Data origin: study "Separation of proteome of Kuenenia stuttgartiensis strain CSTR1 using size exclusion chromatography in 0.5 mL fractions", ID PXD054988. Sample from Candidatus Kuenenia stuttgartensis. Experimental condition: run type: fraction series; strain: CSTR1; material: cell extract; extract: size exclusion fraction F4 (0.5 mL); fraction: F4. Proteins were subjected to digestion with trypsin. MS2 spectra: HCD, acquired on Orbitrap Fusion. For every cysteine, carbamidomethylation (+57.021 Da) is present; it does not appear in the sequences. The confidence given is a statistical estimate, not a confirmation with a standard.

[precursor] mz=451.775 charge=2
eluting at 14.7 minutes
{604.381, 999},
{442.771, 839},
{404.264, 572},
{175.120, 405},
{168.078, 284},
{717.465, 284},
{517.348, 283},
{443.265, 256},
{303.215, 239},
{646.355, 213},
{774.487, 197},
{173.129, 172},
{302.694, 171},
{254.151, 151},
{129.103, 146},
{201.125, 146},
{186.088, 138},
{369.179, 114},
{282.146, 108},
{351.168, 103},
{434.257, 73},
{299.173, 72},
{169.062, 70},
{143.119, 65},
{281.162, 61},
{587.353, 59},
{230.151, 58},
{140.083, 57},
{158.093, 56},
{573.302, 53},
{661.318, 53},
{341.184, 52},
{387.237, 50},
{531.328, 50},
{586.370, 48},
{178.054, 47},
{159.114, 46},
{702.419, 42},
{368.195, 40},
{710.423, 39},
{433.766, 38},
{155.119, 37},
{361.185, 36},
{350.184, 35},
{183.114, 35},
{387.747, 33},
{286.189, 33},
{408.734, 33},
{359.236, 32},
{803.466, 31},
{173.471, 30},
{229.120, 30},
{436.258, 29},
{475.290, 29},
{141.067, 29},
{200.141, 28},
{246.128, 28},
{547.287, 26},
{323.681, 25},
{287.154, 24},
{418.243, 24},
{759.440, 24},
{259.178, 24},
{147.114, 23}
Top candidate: QGISITKR (0.99)
PTMs: none | Explained intensity: 78% | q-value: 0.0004 | From protein: Small ribosomal subunit protein uS7 (rpsG, Q1Q142) | Measured neutral mass: 901.535 Da | Residues the ladder does not order: none
Peak assignments:
{604.381, 999} [y5],
{442.771, 839} [prec-18^2],
{404.264, 572} [y3],
{175.120, 405} [y1],
{168.078, 284} [b2-18],
{717.465, 284} [y6],
{517.348, 283} [y4],
{443.265, 256} [prec-17^2],
{303.215, 239} [y2],
{646.355, 213} [?],
{774.487, 197} [y7],
{173.129, 172} [internal IS-28],
{302.694, 171} [y5^2],
{254.151, 151} [?],
{129.103, 146} [?],
{201.125, 146} [internal IS],
{186.088, 138} [b2],
{369.179, 114} [b4-17],
{282.146, 108} [b3-17],
{351.168, 103} [?],
{434.257, 73} [?],
{299.173, 72} [b3],
{169.062, 70} [b2-17],
{143.119, 65} [?],
{281.162, 61} [b3-18],
{587.353, 59} [y5-17],
{230.151, 58} [internal TK],
{140.083, 57} [?],
{158.093, 56} [a2],
{573.302, 53} [?],
{661.318, 53} [?],
{341.184, 52} [?],
{387.237, 50} [y3-17],
{531.328, 50} [?],
{586.370, 48} [y5-18],
{178.054, 47} [?],
{159.114, 46} [?],
{702.419, 42} [?],
{368.195, 40} [b4-18],
{710.423, 39} [b7-18],
{433.766, 38} [?],
{155.119, 37} [?],
{361.185, 36} [?],
{350.184, 35} [?],
{183.114, 35} [internal IS-18],
{387.747, 33} [y7^2],
{286.189, 33} [y2-17],
{408.734, 33} [?],
{359.236, 32} [y6^2],
{803.466, 31} [?],
{173.471, 30} [?],
{229.120, 30} [?],
{436.258, 29} [?],
{475.290, 29} [?],
{141.067, 29} [?],
{200.141, 28} [?],
{246.128, 28} [?],
{547.287, 26} [?],
{323.681, 25} [?],
{287.154, 24} [?],
{418.243, 24} [?],
{759.440, 24} [?],
{259.178, 24} [y4^2],
{147.114, 23} [?]